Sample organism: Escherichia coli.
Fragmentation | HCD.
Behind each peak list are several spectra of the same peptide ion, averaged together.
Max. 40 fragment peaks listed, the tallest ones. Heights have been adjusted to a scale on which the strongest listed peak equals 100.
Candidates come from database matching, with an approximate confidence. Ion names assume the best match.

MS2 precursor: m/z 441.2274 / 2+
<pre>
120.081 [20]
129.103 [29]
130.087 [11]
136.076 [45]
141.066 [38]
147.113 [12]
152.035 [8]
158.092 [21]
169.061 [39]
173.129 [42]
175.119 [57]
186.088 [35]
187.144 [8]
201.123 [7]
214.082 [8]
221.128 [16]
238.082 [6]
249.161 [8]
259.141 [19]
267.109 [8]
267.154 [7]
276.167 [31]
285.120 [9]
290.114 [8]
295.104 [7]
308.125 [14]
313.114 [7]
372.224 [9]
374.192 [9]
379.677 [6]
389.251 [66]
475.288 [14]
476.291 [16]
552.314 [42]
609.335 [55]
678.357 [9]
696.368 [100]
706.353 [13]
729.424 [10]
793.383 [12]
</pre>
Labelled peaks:
mz,ion
175.119,y1
276.167,y2
389.251,y3
552.314,y4
609.335,y5
696.368,y6
186.088,b2
259.141,y2-NH3
372.224,y3-NH3
678.357,y6-H2O
793.383,y7-NH3
169.061,b2-NH3
313.114,b4-NH3
158.092,a2
290.114,internal SGY-H2O
308.125,internal SGY
136.076,immonium Y
First choice: ANSGYLTR
Assignment confidence: 0.99
Molecular formula: C37H60N12O13
Calculated monoisotopic mass: 880.4403 Da
Matched intensity: 64%
Stretches of unproven order: A1-N2